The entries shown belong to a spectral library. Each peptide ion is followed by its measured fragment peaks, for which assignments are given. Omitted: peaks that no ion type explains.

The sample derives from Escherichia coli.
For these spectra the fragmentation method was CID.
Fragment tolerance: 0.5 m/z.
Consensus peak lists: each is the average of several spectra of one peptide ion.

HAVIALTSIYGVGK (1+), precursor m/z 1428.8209
• 688.3  4 <b7-H2O>
• 706.4  8 <b7>
• 707.3  3 <b7+i>
• 775.4  10 <b8-H2O>
• 776.4  4 <b8-H2O+i>
• 793.4  9 <b8>
• 794.4  3 <b8+i>
• 888.5  37 <b9-H2O>
• 889.5  14 <b9-H2O+i>
• 906.5  16 <b9>
• 907.5  7 <b9+i>
• 1069.5  35 <b10>
• 1070.5  13 <b10+i>
• 1108.5  6 <b11-H2O>
• 1109.6  3 <b11-H2O+i>
• 1126.5  31 <b11>
• 1127.5  16 <b11+i>
• 1207.6  15 <b12-H2O>
• 1208.6  9 <b12-H2O+i>
• 1225.6  100 <b12>
• 1226.6  48 <b12+i>
• 1264.6  4 <b13-H2O>
• 1265.7  3 <b13-H2O+i>
• 1282.6  18 <b13>
• 1283.7  11 <b13+i>
• 1410.7  22 <precursor-H2O>
Estimated confidence: 99%

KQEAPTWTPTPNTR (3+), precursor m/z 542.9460
• 343.3  40 <y6²⁺>
• 390.2  3 <y3>
• 394.0  12 <y7²⁺>
• 457.4  7 <b4>
• 462.9  16 <b8-H2O²⁺>
• 471.9  66 <b8²⁺>
• 487.1  27 <y8²⁺>
• 588.4  9 <y5>
• 655.4  12 <b6>
• 656.5  3 <b6+i>
• 667.4  18 <y6-H2O or b12-H2O²⁺>
• 676.5  6 <b12²⁺>
• 685.4  100 <y6>
• 686.4  24 <y6+i>
• 786.4  4 <y7>
• 841.5  14 <b7>
• 842.5  4 <b7+i>
• 942.5  28 <b8>
• 943.5  13 <b8+i>
Estimated confidence: 99%

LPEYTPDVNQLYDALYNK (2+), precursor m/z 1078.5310
• 424.3  8 <y3>
• 503.3  4 <b4>
• 537.3  5 <y4>
• 576.3  7 <a5>
• 586.3  9 <b5-H2O>
• 604.3  14 <b5>
• 605.3  4 <b5+i>
• 608.4  16 <y5>
• 609.4  5 <y5+i>
• 723.3  10 <y6>
• 724.4  4 <y6+i>
• 777.1  11 <y13²⁺>
• 816.3  8 <b7>
• 886.4  12 <y7>
• 897.4  6 <b8-H2O>
• 999.5  8 <y8>
• 1000.4  5 <y8+i>
• 1022.2  15 <y17²⁺>
• 1029.5  4 <b9>
• 1157.5  4 <b10>
• 1241.5  19 <y10>
• 1242.5  14 <y10+i>
• 1340.6  15 <y11>
• 1341.5  10 <y11+i>
• 1433.6  5 <b12>
• 1535.6  6 <y13-NH3>
• 1536.7  4 <y13-NH3+i>
• 1548.6  13 <b13>
• 1549.6  10 <b13+i>
• 1552.7  100 <y13>
• 1553.7  74 <y13+i>
• 1619.6  4 <b14>
• 1653.7  20 <y14>
• 1654.7  15 <y14+i>
• 1732.7  5 <b15>
• 1733.7  5 <b15+i>
• 1816.7  6 <y15>
• 1817.8  6 <y15+i>
Estimated confidence: 99%

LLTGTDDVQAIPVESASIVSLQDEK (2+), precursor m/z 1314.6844
• 719.2  12 <y6>
• 720.3  4 <y6+i>
• 797.1  4 <b8-H2O>
• 818.2  11 <y7>
• 925.2  4 <b9-H2O>
• 931.3  2 <y8>
• 943.2  3 <b9>
• 996.2  10 <b10-H2O>
• 1014.2  8 <b10>
• 1015.2  4 <b10+i>
• 1018.3  5 <y9>
• 1019.4  2 <y9+i>
• 1089.3  2 <y10>
• 1109.2  38 <b11-H2O>
• 1110.2  21 <b11-H2O+i>
• 1127.2  30 <b11>
• 1128.2  18 <b11+i>
• 1176.2  4 <y11>
• 1287.3  2 <y12-H2O>
• 1288.2  2 <y12-H2O+i>
• 1501.4  100 <y14>
Estimated confidence: 99%

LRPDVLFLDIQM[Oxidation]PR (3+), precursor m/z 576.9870
• 272.3  22 <y2>
• 419.2  57 <y3>
• 420.4  10 <y3+i>
• 421.5  35 <b7²⁺>
• 444.7  25 <y7²⁺>
• 477.9  81 <b8²⁺>
• 530.3  9 <y4-NH3>
• 535.3  46 <b9²⁺>
• 547.2  100 <y4>
• 548.2  16 <y4+i>
• 642.3  8 <y5-H2O>
• 655.7  52 <b11²⁺>
• 660.1  28 <y5>
• 694.3  47 <b6>
• 775.1  63 <y6>
• 888.5  13 <y7>
• 1069.6  18 <b9>
Estimated confidence: 99%